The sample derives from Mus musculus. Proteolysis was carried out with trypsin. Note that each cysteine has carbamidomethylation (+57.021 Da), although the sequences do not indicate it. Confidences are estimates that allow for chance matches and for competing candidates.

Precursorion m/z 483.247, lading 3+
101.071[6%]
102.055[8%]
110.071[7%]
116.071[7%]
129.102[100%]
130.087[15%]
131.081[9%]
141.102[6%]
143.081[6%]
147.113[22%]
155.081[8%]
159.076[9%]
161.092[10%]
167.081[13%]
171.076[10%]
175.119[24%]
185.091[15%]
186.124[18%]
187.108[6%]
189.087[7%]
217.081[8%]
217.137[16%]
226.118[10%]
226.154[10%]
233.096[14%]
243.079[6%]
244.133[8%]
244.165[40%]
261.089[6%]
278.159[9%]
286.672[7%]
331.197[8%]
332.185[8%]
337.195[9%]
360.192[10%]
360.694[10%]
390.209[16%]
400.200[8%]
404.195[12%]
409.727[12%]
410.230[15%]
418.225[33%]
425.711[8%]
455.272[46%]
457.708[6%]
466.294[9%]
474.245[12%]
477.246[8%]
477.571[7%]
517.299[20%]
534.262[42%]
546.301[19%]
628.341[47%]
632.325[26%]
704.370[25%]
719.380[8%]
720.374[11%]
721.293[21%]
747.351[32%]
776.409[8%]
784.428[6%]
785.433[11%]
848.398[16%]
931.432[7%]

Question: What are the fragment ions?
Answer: [(129.102, "y1-H2O"), (244.165, "y2"), (418.225, "y4"), (747.351, "y7"), (632.325, "y6"), (147.113, "y1"), (517.299, "y5"), (848.398, "y8"), (130.087, "y1-NH3"), (474.245, "y9^2"), (226.118, "b2-H2O"), (226.154, "y2-H2O"), (102.055, "E immonium"), (477.246, "parent-H2O^3"), (244.133, "b2"), (331.197, "y3"), (400.200, "b7-NH3^2"), (931.432, "b8"), (477.571, "parent-NH3^3"), (457.708, "b8-NH3^2")]

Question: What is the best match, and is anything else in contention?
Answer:
1) KDKEVTDDVSSPK - 99%
Apparently also in the isolation window: TRLAADVGKGSSQR/3 at m/z 482.60, with y1 175.119, y3 390.209, y5 534.262, b6 628.341, y7 719.380, b8 784.428